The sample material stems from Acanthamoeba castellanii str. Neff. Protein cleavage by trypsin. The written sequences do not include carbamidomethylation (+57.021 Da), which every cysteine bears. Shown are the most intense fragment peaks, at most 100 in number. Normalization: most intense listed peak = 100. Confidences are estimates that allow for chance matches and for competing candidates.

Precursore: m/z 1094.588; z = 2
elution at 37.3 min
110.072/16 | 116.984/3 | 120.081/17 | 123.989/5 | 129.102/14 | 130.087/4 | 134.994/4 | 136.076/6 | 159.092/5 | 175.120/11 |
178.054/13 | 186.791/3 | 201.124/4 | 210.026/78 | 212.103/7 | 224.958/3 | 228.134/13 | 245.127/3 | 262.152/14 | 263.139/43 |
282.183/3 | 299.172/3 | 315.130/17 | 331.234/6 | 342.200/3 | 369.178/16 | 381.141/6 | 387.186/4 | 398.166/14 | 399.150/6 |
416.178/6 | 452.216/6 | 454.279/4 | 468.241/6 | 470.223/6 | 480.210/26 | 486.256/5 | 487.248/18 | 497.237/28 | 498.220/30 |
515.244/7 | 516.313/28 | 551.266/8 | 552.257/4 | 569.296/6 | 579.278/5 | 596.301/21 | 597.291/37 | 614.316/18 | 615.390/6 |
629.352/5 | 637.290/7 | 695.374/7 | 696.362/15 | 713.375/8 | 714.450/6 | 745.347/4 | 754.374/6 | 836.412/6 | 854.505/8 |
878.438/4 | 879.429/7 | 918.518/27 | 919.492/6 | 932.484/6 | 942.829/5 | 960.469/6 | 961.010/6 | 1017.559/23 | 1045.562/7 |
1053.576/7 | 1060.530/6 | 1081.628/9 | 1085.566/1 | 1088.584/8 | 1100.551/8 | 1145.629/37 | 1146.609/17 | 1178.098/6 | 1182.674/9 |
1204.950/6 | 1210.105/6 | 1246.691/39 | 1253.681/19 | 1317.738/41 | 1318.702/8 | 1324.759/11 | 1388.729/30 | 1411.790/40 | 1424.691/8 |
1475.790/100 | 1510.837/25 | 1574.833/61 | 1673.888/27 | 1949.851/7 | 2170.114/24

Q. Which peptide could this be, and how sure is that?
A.
* QGETVVVSAATGAVGM[Oxidation]VVGQLAK (prob. 99%)

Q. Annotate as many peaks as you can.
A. 331.234 y3, 516.313 y5, 615.390 y6, 714.450 y7, 918.518 y9, 1017.559 y10, 1145.629 y12, 1246.691 y13, 1317.738 y14, 1388.729 y15, 1475.790 y16, 1574.833 y17, 315.130 b3, 416.178 b4, 515.244 b5, 614.316 b6, 713.375 b7, 1100.551 b12, 129.102 y1-18, 130.087 y1-17, 201.124 y2-17, 854.505 y9-64, 1324.759 y15-64, 1411.790 y16-64, 398.166 b4-18, 399.150 b4-17, 497.237 b5-18, 498.220 b5-17, 596.301 b6-18, 597.291 b6-17, 695.374 b7-18, 696.362 b7-17, 487.248 a5, 1085.566 precursor-18^2+, 228.134 int GAV, 299.172 int GQL, 387.186 int GETV

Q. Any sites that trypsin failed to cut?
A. No missed sites.

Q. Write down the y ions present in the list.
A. y3, y5, y6, y7, y9, y10, y12, y13, y14, y15, y16 and y17.